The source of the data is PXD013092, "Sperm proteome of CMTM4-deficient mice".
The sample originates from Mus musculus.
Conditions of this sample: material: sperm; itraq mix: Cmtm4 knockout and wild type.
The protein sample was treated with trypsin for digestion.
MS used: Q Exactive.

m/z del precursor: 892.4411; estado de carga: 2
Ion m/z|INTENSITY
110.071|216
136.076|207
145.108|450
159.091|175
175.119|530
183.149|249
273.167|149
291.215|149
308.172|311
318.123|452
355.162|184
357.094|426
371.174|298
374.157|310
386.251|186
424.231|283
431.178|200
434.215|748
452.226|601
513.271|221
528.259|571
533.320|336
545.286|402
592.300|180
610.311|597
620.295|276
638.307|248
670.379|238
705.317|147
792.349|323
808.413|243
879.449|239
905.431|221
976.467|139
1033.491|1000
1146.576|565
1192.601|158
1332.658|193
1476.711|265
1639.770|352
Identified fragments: 175.119 y1 +R, 545.286 y4 +PIC(+57.02), 705.317 y5 +C(+57.02), 792.349 y6 +S, 905.431 y7 +I, 976.467 y8 +A, 1033.491 y9 +G, 1146.576 y10 +L, 1332.658 y11 +W, 1476.711 y13 +GS, 308.172 b1 +(+144.10)-Y, 452.226 b3 +GS, 638.307 b4 +W, 808.413 b6 +LG, 879.449 b7 +A, 318.123 y2-NH3, 528.259 y4-NH3, 434.215 b3-H2O, 620.295 b4-H2O, 424.231 a3, 610.311 a4, 371.174 int(C(+57.02)PI), 136.076 imm Y, 159.091 imm W, 145.108 tag ion
Plausible peptides:
1. (+144.10)-YGSWLGAISC(+57.02)PIC(+57.02)R 99%
Modified residues: an iTRAQ 4-plex tag on the N-terminus, carbamidomethylation on C10 and carbamidomethylation on C13; Elemental formula: C76[13C]3H122N21[15N]O21S2; Calculated monoisotopic mass: 1782.8667 Da; Precursor mass error: +0.5 ppm; Intensity explained: 73%; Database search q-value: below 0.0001; From protein: E3 ubiquitin-protein ligase RNF170 (Rnf170, Q8CBG9); Residues: 145-158; Neutral mass: 1782.868 Da; Order taken from the database: G2-S3, P11-C13